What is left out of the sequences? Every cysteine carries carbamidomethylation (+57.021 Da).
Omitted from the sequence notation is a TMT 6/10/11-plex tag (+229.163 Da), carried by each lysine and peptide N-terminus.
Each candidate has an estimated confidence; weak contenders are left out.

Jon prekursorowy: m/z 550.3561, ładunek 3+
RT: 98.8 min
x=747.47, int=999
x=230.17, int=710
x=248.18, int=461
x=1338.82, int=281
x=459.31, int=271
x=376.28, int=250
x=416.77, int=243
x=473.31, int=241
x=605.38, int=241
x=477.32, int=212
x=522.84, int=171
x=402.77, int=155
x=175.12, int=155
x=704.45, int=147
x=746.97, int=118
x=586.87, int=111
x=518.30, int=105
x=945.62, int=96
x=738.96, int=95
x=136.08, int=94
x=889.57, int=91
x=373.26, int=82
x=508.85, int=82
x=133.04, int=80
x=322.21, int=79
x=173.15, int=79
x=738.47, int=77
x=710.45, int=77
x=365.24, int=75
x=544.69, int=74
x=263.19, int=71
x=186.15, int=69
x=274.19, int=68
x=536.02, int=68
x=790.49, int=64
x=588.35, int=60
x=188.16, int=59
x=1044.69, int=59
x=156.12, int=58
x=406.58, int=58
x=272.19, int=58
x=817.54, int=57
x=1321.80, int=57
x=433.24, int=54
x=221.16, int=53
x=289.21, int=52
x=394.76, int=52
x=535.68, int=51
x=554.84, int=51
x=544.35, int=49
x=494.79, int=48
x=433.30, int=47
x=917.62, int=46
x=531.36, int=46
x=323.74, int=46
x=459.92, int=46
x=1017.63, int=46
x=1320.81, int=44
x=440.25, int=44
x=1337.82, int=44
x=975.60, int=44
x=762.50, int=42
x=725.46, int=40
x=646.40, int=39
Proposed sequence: SKGTLVQTK
Confidence: confident, 99%
Chemical formula: C65[13C]12H136N15[15N]3O20
Intensity explained: 40%
Measured neutral mass: 1648.046 Da
Residues whose order the peaks leave open: S1-K2, G3-T4
Peak annotations: cleaved tag 230.17, a(1)+ 289.21, y(1)+ 376.28, b(4)++ 416.77, y(2)-H2O+ 459.31, b(5)++ 473.31, y(2)+ 477.32, b(6)++ 522.84, prec-H2O+++ 544.35, prec-NH3+++ 544.69, b(7)++ 586.87, y(3)-NH3+ 588.35, y(3)+ 605.38, y(4)+ 704.45, y(5)+ 817.54, a(5)+ 917.62, b(5)+ 945.62, y(7)+ 975.60, b(6)+ 1044.69

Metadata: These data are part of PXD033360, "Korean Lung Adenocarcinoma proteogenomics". This sample is of Homo sapiens origin. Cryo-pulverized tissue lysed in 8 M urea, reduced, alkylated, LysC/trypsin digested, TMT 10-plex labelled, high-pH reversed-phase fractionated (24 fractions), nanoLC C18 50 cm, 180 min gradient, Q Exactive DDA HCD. Recorded for this sample: material: lung tissue; clinical group: never-smoker lung adenocarcinoma without EGFR or ALK alteration; extract: tryptic peptides, high-pH reversed-phase fraction, global proteome; fraction: 23. Proteolysis: trypsin. Acquired on Q Exactive with HCD.